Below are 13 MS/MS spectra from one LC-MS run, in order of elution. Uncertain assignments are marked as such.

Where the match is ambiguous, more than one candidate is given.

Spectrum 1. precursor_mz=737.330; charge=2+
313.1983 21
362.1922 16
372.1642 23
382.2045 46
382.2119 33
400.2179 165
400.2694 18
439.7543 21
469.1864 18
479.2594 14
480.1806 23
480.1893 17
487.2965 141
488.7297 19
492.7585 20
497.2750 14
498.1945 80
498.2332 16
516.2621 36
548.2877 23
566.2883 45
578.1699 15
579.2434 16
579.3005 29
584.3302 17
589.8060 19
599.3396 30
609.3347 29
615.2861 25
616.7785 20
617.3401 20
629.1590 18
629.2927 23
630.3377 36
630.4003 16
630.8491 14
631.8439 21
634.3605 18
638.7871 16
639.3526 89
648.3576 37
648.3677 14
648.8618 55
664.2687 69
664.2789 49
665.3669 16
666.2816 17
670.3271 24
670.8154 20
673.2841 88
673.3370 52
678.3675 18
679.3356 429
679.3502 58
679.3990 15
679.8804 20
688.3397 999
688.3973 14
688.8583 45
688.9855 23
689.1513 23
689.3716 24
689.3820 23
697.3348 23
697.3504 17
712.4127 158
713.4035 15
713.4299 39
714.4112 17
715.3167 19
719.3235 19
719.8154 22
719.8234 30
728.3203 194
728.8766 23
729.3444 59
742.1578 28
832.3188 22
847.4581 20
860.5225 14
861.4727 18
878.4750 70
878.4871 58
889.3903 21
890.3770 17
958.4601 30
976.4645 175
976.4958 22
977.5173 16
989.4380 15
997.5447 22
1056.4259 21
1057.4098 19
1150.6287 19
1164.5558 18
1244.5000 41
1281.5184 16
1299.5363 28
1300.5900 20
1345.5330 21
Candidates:
  KTST(ph)PS(ph)PQPSKR - 0.95
Elemental formula: C55H98N18O25P2 | Protein match: Structural maintenance of chromosomes protein 5 (SMC5, Q8IY18) | Observed mass: 1472.645 Da | Residues whose order the peaks leave open: P5-S6, P7-Q8, P9-K11
Matched peaks:
y4: 487.2965
y6 +PQ: 712.4127
y8 +PS(ph): 976.4645
y8 2+: 488.7297
y9 2+ +T(ph): 579.2434
y10 +S: 1244.5000
y11 +T: 1345.5330
y11 2+: 673.2841
b4: 498.1945
b11: 1299.5363
y8-H3PO4: 878.4871
y8-H2O: 958.4601
y8-H3PO4 2+: 439.7543
y11-H2O 2+: 664.2789
b4-H3PO4: 400.2179
b4-H2O: 480.1893
b5-H3PO4: 497.2750
b6-H3PO4: 664.2687
b8-H3PO4: 889.3903
b11-H2O: 1281.5184
p-H3PO4 2+: 688.3397
p-H2O 2+: 728.3203

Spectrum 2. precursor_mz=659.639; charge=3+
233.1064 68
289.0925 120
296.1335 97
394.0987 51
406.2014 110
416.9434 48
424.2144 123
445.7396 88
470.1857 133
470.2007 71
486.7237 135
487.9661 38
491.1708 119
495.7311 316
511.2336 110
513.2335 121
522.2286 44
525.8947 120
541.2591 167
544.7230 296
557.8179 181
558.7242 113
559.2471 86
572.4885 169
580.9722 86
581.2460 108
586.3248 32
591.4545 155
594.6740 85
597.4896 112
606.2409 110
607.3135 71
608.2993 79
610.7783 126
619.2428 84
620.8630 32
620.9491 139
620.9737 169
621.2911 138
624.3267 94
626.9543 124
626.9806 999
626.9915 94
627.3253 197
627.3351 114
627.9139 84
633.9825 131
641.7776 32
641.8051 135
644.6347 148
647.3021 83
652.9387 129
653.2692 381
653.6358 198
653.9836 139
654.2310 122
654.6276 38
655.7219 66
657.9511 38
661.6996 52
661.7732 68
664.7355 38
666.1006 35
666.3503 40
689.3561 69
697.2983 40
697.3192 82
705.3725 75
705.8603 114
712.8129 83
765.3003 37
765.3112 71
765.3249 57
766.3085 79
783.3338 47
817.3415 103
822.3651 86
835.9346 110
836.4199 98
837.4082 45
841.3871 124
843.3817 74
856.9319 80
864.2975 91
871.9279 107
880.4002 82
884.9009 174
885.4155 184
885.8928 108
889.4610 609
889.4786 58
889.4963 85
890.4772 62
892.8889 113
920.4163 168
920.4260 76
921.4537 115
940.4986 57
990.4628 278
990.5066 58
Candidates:
  HASSSPES(ph)PKPAPAPGSHR - 0.90
Elemental formula: C80H126N27O30P | Protein match: Serine/arginine repetitive matrix protein 2 (SRRM2, Q9UQ35) | Observed mass: 1975.895 Da | Residues whose order the peaks leave open: P6-S8, P9-K10, P11-P13, P15-R19
Matched peaks:
y6: 624.3267
y9 +PAP: 889.4610
y11 2+ +PK: 557.8179
y16 2+: 841.3871
y17 2+ +S: 884.9009
y18 2+ +A: 920.4260
b3 +HAS: 296.1335
b5 +SS: 470.2007
b10 2+: 544.7230
b14 2+: 712.8129
y13-NH3 2+: 697.3192
y14-H3PO4 2+: 705.3725
b8-H3PO4: 765.3112
b10-H3PO4: 990.4628
b10-H3PO4 2+: 495.7311
b18-H2O 2+: 892.8889
p-H3PO4 3+: 626.9806
p-H2O 3+: 653.6358
int. PES(ph): 394.0987

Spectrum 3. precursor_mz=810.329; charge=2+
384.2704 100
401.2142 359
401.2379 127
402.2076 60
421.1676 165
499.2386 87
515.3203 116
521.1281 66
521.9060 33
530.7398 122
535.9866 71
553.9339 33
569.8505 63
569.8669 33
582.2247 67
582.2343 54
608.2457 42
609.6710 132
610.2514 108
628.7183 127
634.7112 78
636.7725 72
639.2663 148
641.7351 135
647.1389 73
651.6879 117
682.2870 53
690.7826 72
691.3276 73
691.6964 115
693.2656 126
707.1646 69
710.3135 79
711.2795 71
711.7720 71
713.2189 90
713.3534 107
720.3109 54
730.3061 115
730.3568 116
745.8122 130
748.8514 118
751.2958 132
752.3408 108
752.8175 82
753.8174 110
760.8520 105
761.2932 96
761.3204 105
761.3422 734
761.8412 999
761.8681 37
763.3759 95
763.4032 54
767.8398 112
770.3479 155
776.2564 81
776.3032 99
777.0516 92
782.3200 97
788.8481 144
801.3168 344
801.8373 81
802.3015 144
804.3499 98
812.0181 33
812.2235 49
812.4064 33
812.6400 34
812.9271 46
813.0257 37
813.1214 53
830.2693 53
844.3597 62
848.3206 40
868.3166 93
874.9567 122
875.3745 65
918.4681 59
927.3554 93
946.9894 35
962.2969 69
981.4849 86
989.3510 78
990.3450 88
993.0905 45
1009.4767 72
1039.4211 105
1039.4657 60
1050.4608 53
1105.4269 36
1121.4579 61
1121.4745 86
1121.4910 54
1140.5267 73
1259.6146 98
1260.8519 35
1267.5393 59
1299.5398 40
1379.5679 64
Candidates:
  NYC(cam)SLRDET(ph)PER - 0.85
  NYC(cam)S(ph)LRDETPER - 0.05
The doubt is over which residue is modified.
Elemental formula: C62H99N20O27PS | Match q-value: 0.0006 | Protein match: Msx2-interacting protein (SPEN, Q96T58) | Observed mass: 1618.643 Da | Residues whose order the peaks leave open: N1-D7, P10-R12
Matched peaks (best match):
y3 +PER: 401.2142
y4 +T(ph): 582.2247
y5 +E: 711.2795
y5-H2O: 693.2656
b9-H3PO4: 1121.4745
p-H3PO4 2+: 761.3422
p-H2O 2+: 801.3168
p-H3PO4 2+ 13C: 761.8412

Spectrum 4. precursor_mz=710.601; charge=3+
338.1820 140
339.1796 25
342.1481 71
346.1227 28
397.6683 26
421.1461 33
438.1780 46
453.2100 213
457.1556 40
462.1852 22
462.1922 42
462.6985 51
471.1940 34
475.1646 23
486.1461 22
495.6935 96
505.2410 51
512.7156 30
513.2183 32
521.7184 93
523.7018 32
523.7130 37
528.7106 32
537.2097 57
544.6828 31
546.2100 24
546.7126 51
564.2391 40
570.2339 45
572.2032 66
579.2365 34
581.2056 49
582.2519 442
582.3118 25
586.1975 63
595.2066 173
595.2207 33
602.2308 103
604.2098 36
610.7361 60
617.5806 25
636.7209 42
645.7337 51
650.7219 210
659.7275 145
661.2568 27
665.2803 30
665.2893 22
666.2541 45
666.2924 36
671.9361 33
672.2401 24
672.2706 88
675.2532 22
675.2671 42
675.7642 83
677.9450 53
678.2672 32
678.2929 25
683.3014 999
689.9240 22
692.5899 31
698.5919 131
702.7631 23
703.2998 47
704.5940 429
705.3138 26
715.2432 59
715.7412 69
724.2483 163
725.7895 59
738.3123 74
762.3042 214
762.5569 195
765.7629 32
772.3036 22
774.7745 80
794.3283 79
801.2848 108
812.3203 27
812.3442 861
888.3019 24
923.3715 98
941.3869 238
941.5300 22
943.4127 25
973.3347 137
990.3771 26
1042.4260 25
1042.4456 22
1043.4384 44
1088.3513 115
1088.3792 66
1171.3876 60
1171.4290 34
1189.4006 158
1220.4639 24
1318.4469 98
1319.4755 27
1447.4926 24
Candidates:
  M(ox)AS(ph)GTASRSEDEES(ph)LAGQK - 0.25
  M(ox)ASGTASRS(ph)EDEES(ph)LAGQK - 0.15
  M(ox)ASGT(ph)ASRSEDEES(ph)LAGQK - 0.10
  M(ox)ASGTAS(ph)RSEDEES(ph)LAGQK - 0.10
The doubt is over which residue is modified.
Observed mass: 2128.781 Da
Matched peaks (best match):
y6: 683.3014
y7 +E: 812.3442
y8 +E: 941.3869
y8 2+: 471.1940
y9 2+ +D: 528.7106
b11: 1189.4006
b11 2+: 595.2066
b12 +E: 1318.4469
b12 2+: 659.7275
b13 +E: 1447.4926
b13 2+: 724.2483
y6-H2O: 665.2893
y7-H2O: 794.3283
y7-H2O 2+: 397.6683
y8-H2O: 923.3715
y8-H2O 2+: 462.1922
b8-NH3 2+: 421.1461
b11-H2O: 1171.3876
b11-H2O 2+: 586.1975
b12-H3PO4: 1220.4639
b12-H3PO4 2+: 610.7361
b12-H2O 2+: 650.7219
b13-H3PO4 2+: 675.2532
b13-H2O 2+: 715.2432
b13-NH3 2+: 715.7412
p-H3PO4 3+: 677.9450
p-H2O 3+: 704.5940

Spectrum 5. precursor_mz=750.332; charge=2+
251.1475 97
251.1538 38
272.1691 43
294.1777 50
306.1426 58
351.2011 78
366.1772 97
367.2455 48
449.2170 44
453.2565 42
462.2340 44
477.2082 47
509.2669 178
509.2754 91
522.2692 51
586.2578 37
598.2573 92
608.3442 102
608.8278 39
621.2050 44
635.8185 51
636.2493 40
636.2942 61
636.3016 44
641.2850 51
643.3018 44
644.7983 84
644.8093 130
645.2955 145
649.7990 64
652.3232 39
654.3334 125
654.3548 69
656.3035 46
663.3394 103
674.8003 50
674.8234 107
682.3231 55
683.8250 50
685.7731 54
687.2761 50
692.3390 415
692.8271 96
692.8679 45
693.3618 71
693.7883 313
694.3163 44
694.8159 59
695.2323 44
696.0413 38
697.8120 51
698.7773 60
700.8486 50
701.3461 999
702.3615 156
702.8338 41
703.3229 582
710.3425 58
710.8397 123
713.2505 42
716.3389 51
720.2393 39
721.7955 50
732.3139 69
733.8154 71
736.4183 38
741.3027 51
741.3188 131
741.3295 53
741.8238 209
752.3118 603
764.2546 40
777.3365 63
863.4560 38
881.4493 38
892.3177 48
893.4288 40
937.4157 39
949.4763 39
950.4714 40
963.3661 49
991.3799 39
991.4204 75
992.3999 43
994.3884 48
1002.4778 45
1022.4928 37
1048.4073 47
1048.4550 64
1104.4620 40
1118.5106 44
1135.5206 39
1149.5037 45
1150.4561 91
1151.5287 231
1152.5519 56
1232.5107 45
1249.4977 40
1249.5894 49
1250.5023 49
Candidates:
  LHDS(ph)SGSQVGTGFK - 0.55
  LHDSS(ph)GSQVGTGFK - 0.30
  LHDSSGS(ph)QVGTGFK - 0.10
The doubt is over which residue is modified.
Protein match: E3 SUMO-protein ligase RanBP2 (RANBP2, P49792) | Observed mass: 1498.649 Da
Matched peaks (best match):
y2 +FK: 294.1777
y3 +G: 351.2011
y5 +GT: 509.2754
y6 +V: 608.3442
y12: 1249.4977
y13 2+ +H: 693.7883
b2 +LH: 251.1475
b3 +D: 366.1772
b7: 764.2546
b8 +Q: 892.3177
b9 +V: 991.3799
b10 +G: 1048.4073
y10-H2O: 949.4763
y10-NH3: 950.4714
y12-H3PO4: 1151.5287
y13-H3PO4 2+: 644.7983
b9-H3PO4: 893.4288
p-H3PO4 2+: 701.3461
p-H2O 2+: 741.3295
p-NH3 2+: 741.8238
int. TGF: 306.1426
y12 13C: 1250.5023

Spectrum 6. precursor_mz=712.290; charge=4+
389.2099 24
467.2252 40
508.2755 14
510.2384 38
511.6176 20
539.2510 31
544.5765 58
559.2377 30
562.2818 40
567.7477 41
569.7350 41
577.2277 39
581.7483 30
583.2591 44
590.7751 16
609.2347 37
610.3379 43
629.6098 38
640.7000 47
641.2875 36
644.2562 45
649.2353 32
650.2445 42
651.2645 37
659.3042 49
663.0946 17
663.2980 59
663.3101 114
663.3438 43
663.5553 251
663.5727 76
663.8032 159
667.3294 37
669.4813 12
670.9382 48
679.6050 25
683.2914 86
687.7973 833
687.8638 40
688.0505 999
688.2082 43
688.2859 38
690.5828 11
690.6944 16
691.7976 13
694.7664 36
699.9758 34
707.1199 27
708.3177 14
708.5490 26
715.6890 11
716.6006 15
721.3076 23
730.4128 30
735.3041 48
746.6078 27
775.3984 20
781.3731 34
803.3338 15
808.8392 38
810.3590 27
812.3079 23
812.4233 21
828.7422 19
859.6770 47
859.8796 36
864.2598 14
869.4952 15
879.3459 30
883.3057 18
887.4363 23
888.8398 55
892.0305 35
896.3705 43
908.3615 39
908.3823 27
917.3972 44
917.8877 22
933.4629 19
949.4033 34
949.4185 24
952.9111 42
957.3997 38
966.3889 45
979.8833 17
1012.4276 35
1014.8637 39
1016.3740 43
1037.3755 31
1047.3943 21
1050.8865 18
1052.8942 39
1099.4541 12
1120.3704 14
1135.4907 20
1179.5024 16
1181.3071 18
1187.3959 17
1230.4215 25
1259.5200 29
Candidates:
  RLPQDHADS(ph)C(cam)VVSS(ph)DDEELSRDR - 0.45
  RLPQDHADS(ph)C(cam)VVS(ph)SDDEELSRDR - 0.35
  RLPQDHADSC(cam)VVS(ph)S(ph)DDEELSRDR - 0.05
The doubt is over which residue is modified.
Protein match: E3 ubiquitin-protein ligase RNF4 (RNF4, P78317) | Observed mass: 2845.131 Da
Matched peaks (best match):
y6: 775.3984
y8 2+ +DE: 510.2384
y9 2+ +D: 567.7477
y10 2+ +S(ph): 651.2645
y11 2+ +S: 694.7664
y16 2+: 1014.8637
b5: 610.3379
b8 +HAD: 933.4629
b8 2+: 467.2252
y7-NH3: 887.4363
y9-NH3 2+: 559.2377
y12-H2O 2+: 735.3041
y15-H3PO4 2+: 908.3615
b10-H3PO4 2+: 581.7483
b12-NH3 2+: 721.3076
p-H3PO4 4+: 687.7973
p-H3PO4 4+ 13C: 688.0505

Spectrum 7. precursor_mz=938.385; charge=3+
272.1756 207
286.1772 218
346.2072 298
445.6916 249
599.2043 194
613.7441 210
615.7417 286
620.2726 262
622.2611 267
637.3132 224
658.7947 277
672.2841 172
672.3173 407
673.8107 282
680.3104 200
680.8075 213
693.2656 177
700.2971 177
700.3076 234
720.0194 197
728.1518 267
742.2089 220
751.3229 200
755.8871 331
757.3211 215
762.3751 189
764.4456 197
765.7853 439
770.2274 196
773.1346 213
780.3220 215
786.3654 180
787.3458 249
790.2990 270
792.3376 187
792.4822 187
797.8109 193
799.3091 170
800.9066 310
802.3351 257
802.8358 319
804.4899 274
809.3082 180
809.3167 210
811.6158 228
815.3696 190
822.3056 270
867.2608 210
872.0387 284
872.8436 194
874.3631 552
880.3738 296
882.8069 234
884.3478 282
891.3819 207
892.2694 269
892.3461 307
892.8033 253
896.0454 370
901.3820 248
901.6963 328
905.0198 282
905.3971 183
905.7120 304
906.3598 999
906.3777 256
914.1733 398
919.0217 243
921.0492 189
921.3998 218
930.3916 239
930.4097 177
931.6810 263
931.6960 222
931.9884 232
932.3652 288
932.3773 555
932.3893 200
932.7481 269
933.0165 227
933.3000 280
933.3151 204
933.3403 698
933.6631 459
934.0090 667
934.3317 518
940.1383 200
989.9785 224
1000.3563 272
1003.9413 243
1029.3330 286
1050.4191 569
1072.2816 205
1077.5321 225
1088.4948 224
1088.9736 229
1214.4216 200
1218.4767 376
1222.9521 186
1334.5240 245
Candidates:
  ITYTRS(ph)PDGDGVGNSYIEDNDDDSK - 0.75
  ITYT(ph)RSPDGDGVGNSYIEDNDDDSK - 0.05
  IT(ph)YTRSPDGDGVGNSYIEDNDDDSK - 0.05
The doubt is over which residue is modified.
Protein match: F-box only protein 9 (FBXO9, Q9UK97) | Observed mass: 2812.133 Da
Matched peaks (best match):
y6: 693.2656
y9 +IED: 1050.4191
y22 2+: 1218.4767
b6: 802.3351
b11 2+: 622.2611
b13 2+ +VG: 700.2971
b14 2+ +N: 757.3211
b10-H3PO4: 1088.4948
b11-NH3 2+: 613.7441
b17-NH3 2+: 930.3916
p-H3PO4 3+: 905.7120
p-H2O 3+: 932.3773

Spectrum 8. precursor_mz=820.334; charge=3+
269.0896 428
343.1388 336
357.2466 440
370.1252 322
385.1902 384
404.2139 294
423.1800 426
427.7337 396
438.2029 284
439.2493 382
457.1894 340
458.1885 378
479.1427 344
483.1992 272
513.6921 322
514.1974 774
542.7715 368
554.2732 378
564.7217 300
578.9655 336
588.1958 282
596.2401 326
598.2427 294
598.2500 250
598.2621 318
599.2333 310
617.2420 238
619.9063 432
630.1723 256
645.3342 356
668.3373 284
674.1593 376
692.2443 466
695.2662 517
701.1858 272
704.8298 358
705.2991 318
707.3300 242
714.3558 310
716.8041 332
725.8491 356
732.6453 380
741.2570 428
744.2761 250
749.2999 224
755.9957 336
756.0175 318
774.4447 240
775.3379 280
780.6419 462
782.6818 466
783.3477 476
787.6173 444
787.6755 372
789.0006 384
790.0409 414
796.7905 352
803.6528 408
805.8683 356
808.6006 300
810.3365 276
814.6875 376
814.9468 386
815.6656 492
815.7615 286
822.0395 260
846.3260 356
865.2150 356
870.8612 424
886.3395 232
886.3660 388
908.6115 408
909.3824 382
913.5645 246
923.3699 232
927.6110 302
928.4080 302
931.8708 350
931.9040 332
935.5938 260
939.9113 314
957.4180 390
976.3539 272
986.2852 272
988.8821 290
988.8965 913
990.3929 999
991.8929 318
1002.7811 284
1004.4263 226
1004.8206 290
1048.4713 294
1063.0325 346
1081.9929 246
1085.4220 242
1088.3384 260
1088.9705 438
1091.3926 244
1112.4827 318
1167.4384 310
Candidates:
  (pyro)-QEEIDES(ph)DDDLDDKPS(ph)PIKK - 0.90
Elemental formula: C96H153N23O48P2 | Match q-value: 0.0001 | Protein match: Arf-GAP with SH3 domain, ANK repeat and PH domain-containing protein 1 (ASAP1, Q9ULH1) | Observed mass: 2457.980 Da | Residues whose order the peaks leave open: Q1-E3, E6-S7, D10-L11, K14-K20
Matched peaks:
y7 2+: 439.2493
y9 2+ +DD: 554.2732
y11 2+ +DL: 668.3373
y12 2+ +D: 725.8491
y13 2+ +D: 783.3477
y16 2+ +DES(ph): 988.8965
b3 +(pyro)-QEE: 370.1252
b4 +I: 483.1992
b5 +D: 598.2427
y16-H3PO4 2+: 939.9113
p-H3PO4 3+: 787.6755

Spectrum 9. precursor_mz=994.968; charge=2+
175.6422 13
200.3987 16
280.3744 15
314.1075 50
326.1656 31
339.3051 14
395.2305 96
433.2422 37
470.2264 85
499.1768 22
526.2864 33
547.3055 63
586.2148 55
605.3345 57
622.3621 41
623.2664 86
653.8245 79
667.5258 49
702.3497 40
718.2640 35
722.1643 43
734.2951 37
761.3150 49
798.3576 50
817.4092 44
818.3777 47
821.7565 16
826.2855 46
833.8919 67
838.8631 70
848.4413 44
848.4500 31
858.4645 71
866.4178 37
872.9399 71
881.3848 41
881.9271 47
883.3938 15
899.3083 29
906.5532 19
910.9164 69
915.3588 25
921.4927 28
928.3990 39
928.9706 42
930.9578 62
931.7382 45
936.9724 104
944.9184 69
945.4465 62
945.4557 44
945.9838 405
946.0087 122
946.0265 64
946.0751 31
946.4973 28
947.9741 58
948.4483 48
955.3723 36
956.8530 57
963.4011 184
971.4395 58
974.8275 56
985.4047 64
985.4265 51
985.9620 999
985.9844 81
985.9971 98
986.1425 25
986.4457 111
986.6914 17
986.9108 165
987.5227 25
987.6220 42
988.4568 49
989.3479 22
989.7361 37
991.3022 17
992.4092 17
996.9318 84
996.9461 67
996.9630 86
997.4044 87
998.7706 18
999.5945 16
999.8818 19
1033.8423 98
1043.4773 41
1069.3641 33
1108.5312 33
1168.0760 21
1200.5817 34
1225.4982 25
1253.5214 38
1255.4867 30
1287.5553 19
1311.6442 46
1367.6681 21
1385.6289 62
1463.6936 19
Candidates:
  EPVVTPQDLEGPGRAES(ph)K - 0.90
Elemental formula: C81H134N23O33P | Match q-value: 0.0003 | Protein match: Microtubule-associated protein 1S (MAP1S, Q66K74) | Observed mass: 1987.921 Da | Residues whose order the peaks leave open: E1-P2, V4-T5, P6-D8, L9-E10, G11-E16, S17-K18
Matched peaks:
y2 +S(ph)K: 314.1075
y8: 881.3848
y16 2+: 881.9271
b3 +EPV: 326.1656
b5 +VT: 526.2864
b8 +PQD: 866.4178
b10 +LE: 1108.5312
y9-H2O: 992.4092
b6-H2O: 605.3345
b17-H3PO4 2+: 872.9399
p-H3PO4 2+: 945.9838
p-H2O 2+: 985.9620
p-NH3 2+: 986.4457

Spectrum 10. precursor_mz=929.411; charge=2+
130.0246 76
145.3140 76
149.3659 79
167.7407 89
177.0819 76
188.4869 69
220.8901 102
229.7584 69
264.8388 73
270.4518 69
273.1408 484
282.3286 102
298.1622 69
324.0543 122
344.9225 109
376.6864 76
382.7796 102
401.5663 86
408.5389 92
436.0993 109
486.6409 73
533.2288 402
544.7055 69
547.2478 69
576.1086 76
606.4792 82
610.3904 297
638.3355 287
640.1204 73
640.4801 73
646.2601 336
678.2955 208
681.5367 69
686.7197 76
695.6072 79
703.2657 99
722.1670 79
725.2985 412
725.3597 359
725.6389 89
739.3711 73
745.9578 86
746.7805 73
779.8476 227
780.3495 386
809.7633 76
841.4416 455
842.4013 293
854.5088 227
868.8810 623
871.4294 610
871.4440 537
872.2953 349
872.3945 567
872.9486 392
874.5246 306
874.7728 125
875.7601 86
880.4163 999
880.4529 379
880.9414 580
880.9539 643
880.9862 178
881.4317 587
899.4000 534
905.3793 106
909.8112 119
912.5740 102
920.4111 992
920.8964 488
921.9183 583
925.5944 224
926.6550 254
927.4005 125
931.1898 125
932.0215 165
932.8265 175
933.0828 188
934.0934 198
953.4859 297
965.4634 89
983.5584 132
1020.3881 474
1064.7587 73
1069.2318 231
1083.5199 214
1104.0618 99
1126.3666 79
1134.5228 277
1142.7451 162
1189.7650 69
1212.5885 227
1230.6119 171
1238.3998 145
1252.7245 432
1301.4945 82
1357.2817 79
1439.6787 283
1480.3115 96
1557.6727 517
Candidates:
  NWTEDMEGGISS(ph)PVKK - 0.95
Elemental formula: C76H121N20O30PS | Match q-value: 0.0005 | Protein match: Nuclear factor 1 C-type (NFIC, P08651) | Observed mass: 1856.807 Da | Residues whose order the peaks leave open: T3-D5, M6-G9, S12-K16
Matched peaks:
y5: 638.3355
y6 +S: 725.3597
y11: 1212.5885
y14 +TED: 1557.6727
y15 2+ +W: 872.3945
b5: 646.2601
b9: 1020.3881
y9-H3PO4: 854.5088
y10-H3PO4: 983.5584
a2: 273.1408
p-H3PO4 2+: 880.4163
p-H2O 2+: 920.4111
p-NH3 2+: 920.8964

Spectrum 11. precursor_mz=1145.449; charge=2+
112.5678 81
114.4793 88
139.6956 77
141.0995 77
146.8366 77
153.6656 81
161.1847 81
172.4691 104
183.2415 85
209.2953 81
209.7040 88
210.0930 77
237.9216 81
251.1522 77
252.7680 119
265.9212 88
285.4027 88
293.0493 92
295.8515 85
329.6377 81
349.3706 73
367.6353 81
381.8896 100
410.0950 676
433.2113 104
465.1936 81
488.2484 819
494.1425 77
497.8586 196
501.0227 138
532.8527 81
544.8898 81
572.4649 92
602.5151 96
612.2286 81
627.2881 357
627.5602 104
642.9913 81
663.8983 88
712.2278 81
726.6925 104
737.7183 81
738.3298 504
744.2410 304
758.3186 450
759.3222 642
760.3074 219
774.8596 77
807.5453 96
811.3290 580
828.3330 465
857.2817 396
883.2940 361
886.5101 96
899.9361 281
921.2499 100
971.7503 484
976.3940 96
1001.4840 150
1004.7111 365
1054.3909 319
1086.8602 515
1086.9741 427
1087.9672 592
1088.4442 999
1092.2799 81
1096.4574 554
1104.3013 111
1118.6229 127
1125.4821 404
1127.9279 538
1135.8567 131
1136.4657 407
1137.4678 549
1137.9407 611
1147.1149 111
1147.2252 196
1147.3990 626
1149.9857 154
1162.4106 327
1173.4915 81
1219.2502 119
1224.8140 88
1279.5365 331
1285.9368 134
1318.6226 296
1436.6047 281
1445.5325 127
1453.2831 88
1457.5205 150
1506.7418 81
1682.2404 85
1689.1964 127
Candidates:
  TQSFYMSS(ph)PGPSEYC(cam)PSER - 0.70
  TQSFYMSSPGPS(ph)EYC(cam)PSER - 0.05
  TQSFYMS(ph)SPGPSEYC(cam)PSER - 0.05
The doubt is over which residue is modified.
Protein match: Protein spire homolog 1 (SPIRE1, Q08AE8) | Observed mass: 2288.883 Da
Matched peaks (best match):
y4: 488.2484
y6 +YC(cam): 811.3290
y12: 1445.5325
b5: 627.2881
b6 +M: 758.3186
b7-NH3: 828.3330
p-H3PO4 2+: 1096.4574

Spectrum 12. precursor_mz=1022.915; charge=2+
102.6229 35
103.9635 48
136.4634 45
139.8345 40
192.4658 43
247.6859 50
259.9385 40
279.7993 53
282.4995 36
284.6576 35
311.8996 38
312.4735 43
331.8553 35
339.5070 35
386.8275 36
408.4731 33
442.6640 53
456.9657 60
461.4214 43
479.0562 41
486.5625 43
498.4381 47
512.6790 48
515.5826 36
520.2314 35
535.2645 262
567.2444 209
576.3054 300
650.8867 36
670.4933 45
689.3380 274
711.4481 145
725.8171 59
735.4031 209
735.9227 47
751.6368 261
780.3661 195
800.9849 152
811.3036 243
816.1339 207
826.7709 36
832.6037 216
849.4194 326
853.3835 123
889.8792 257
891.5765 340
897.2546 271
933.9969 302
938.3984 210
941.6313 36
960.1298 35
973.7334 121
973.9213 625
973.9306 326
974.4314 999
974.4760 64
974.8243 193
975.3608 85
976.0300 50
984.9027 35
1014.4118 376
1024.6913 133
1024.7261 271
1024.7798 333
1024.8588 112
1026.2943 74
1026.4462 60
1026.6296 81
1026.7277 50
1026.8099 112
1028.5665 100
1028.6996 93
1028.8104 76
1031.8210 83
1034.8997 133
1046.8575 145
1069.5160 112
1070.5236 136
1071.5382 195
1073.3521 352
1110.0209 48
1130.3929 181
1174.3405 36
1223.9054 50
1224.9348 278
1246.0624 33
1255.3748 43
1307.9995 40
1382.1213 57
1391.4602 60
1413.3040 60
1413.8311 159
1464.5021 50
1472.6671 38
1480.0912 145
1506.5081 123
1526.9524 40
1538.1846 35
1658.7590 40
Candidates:
  APS(ph)DTGSLS(ph)PPWDQDRR - 0.55
  APSDT(ph)GSLS(ph)PPWDQDRR - 0.10
  APS(ph)DTGS(ph)LSPPWDQDRR - 0.10
  APSDTGS(ph)LS(ph)PPWDQDRR - 0.05
The doubt is over which residue is modified.
Protein match: Melanoma inhibitory activity protein 2 (MIA2, Q96PC5) | Observed mass: 2043.815 Da
Matched peaks (best match):
y5: 689.3380
y8 +PPW: 1069.5160
y8 2+: 535.2645
b10: 1073.3521
y15-H3PO4 2+: 889.8792
y16-H3PO4 2+: 938.3984
p-H3PO4 2+: 973.9213
p-NH3 2+: 1014.4118
p-H3PO4 2+ 13C: 974.4314
y8 13C: 1070.5236

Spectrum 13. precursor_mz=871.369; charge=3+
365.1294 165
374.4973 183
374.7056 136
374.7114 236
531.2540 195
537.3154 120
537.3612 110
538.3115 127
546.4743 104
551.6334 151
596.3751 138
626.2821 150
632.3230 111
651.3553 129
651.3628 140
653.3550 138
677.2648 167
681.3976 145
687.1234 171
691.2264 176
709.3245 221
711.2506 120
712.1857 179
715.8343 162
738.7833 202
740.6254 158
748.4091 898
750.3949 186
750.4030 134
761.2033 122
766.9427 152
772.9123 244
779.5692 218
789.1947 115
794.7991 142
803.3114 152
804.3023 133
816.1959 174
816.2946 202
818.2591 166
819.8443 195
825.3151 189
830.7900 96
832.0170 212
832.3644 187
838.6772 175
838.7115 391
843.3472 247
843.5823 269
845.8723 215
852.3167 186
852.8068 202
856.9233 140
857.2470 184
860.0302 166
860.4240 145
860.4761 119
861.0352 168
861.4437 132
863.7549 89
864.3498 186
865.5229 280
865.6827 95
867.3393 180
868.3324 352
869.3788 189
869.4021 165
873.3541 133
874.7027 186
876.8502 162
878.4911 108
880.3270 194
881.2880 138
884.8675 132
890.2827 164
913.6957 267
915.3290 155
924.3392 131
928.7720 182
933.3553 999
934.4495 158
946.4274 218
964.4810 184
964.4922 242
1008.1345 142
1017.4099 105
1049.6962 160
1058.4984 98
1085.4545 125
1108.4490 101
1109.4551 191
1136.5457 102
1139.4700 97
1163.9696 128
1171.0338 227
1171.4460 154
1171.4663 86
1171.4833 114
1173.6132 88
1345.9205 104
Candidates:
  QRPSYDIFEDS(ph)DDSEPGGPPAPR - 0.80
  QRPSYDIFEDSDDS(ph)EPGGPPAPR - 0.10
The doubt is over which residue is modified.
Protein match: Histone-lysine N-methyltransferase 2B (KMT2B, Q9UMN6) | Observed mass: 2611.085 Da
Matched peaks (best match):
y5: 537.3154
y7 +GG: 651.3553
y8 +P: 748.4091
y8 2+: 374.7114
y10 +SE: 964.4810
y14 2+: 738.7833
y15 2+ +E: 803.3114
y16 2+ +F: 876.8502
b5: 632.3230
b7 +DI: 860.4240
b9 +FE: 1136.5457
b10 2+ +D: 626.2821
b14 2+: 868.3324
y11-H2O 2+: 531.2540
y15-NH3 2+: 794.7991
b13-NH3 2+: 816.2946
b15-NH3 2+: 924.3392
p-H3PO4 3+: 838.7115
p-NH3 3+: 865.6827

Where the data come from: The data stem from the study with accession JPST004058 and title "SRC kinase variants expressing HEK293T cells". Sample from Homo sapiens. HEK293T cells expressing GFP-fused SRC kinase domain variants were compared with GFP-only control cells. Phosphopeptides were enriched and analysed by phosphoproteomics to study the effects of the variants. Recorded for this sample: strain: HEK293T; material: cell lysate; extract: TiO2 phosphopeptide enrichment; genotype: GFP only (control). The proteins underwent trypsin digestion.